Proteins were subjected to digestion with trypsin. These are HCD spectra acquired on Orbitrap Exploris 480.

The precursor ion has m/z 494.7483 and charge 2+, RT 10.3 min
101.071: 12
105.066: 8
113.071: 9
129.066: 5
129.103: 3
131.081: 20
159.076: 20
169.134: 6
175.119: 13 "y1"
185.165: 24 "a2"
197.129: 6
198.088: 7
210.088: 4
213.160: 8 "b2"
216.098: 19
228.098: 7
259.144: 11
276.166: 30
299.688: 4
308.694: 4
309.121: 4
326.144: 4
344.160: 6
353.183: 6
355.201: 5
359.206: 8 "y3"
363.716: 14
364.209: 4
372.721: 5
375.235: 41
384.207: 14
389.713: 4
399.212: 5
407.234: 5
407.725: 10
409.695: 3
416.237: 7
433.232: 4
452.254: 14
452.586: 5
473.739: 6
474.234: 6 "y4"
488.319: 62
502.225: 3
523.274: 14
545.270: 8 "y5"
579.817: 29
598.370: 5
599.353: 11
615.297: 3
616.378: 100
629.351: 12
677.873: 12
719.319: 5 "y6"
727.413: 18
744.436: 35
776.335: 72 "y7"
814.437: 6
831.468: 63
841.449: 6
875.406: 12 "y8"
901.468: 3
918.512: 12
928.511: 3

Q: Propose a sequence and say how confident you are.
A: IVGC[+71.0371]ADSPR, 90%

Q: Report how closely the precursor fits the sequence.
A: m/z calculated: 494.7477. Resulting error: +1.3 ppm.

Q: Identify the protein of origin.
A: Thioredoxin family protein (Amuc_0852, B2UQF0), residues 128 to 136.